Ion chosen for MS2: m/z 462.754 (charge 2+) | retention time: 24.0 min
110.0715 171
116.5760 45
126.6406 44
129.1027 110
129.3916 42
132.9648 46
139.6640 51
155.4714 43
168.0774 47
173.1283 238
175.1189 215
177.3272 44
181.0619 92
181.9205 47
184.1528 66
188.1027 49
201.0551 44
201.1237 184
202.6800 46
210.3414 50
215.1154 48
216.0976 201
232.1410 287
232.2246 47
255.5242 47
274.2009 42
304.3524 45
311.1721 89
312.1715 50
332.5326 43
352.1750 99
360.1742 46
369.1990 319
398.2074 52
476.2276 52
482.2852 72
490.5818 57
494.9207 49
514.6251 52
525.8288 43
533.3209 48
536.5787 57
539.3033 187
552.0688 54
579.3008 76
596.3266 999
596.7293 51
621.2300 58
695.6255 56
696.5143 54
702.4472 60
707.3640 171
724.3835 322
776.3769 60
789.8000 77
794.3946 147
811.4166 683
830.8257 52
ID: ISQGGIHGR, 99%
Modifications: none
Explained intensity: 69%
Bond coverage: 8 of 8
Neutral mass: 923.493 Da
Residues whose order the peaks leave open: none
Peak assignments: y6 (596.3266); y8 (811.4166); y7 (724.3835); y3 (369.1990); y2 (232.1410); a2 (173.1283); y1 (175.1189); int SQ (216.0976); y5 (539.3033); b2 (201.1237); y7-NH3 (707.3640); imm(H) (110.0715); y8-NH3 (794.3946); y3-NH3 (352.1750); b3-H2O (311.1721); y6-NH3 (579.3008); y4 (482.2852); int SQ-CO (188.1027); y2-NH3 (215.1154)

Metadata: The sample derives from Homo sapiens. Experimental condition: clinical group: histologically normal; time: adult; material: liver; extract: basic reversed-phase peptide fractionation; method: basic reversed-phase fractionation, LTQ Orbitrap Elite; fraction: 02. Which fragmentation method? HCD.